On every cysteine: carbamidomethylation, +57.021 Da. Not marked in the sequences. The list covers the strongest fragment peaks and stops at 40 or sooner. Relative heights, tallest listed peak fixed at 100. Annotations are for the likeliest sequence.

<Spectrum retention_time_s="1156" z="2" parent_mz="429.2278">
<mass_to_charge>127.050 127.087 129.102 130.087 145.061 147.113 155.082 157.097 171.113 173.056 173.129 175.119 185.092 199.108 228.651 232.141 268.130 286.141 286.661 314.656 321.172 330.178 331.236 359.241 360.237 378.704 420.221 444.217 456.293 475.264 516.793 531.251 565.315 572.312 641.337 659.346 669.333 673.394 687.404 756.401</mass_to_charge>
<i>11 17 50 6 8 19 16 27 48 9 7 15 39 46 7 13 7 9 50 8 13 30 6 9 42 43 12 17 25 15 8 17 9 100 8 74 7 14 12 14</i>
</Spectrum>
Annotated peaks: {"y_1-H2O+": 129.102, "y_1-NH3+": 130.087, "int DG-CO": 145.061, "y_1+": 147.113, "int PS-CO": 157.097, "a_2+": 171.113, "int DG": 173.056, "int PS": 185.092, "b_2+": 199.108, "b_3-H2O+": 268.130, "b_3+": 286.141, "y_5++": 286.661, "y_6-H2O++": 321.172, "y_6++": 330.178, "y_3+": 360.237, "y_7++": 378.704, "parent-H2O++": 420.221, "y_4+": 475.264, "y_5+": 572.312, "y_6-H2O+": 641.337, "y_6+": 659.346, "y_7+": 756.401}
ID: TPSPDGRK
Probability: 99%
PTMs: none; Theoretical neutral mass: 856.4403 Da; Bonds covered: 6 of 7; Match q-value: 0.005; Protein: Histone acetyltransferase KAT6A (KAT6A, Q92794); Location: 418-425; Taxon: Homo sapiens; Observed mass: 856.441 Da; Specificity: one end was not made by the enzyme

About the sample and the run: Sample origin: Homo sapiens. Digest: trypsin. Acquisition: HCD on Orbitrap Exploris 480.